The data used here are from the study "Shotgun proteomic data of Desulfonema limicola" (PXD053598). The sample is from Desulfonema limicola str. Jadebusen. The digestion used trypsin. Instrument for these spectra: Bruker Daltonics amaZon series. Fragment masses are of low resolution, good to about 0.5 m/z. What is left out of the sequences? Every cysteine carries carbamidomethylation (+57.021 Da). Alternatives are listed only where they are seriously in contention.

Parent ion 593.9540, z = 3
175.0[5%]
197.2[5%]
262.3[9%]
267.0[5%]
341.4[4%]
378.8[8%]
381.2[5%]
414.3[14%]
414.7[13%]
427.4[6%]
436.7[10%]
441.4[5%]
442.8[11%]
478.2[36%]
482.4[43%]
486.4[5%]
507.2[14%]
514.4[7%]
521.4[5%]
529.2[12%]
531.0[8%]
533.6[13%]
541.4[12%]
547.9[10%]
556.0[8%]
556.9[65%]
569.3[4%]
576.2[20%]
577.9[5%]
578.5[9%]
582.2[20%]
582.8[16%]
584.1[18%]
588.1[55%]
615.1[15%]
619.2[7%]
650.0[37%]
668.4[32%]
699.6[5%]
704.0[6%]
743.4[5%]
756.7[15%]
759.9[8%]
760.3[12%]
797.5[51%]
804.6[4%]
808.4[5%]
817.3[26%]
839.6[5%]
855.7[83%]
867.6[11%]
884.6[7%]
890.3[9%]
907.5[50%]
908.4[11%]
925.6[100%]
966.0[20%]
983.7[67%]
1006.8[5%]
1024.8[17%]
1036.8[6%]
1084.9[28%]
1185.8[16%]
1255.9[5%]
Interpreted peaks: y2 at 262.3; b7 2+ at 378.8; y4 at 482.4; y10 2+ at 541.4; b10-H2O 2+ at 547.9; b10 2+ at 556.9; precursor-H2O 3+ at 588.1; b12 2+ at 650.0; y6 at 668.4; b6 at 699.6; b7 at 756.7; b14 2+ at 760.3; y7 at 797.5; b8 at 855.7; y8 at 925.6; b9 at 983.7; y9 at 1024.8
Plausible peptides:
1. VGHEYLGVQEADGYDK (high, 99%)
Modifications: none; Formula: C78H114N20O28; Calculated monoisotopic mass: 1778.8111 Da; Matched intensity: 54%; Bond coverage: 7 of 15; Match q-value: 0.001; Protein: Sulfurtransferase TusA-like domain-containing protein (dnl_49540, A0A975BC05); Protein positions: 61-76; Taxon: Desulfonema limicola; Order not fixed by the main ion series: V1-L6, A11-D12, G13-Y14, D15-K16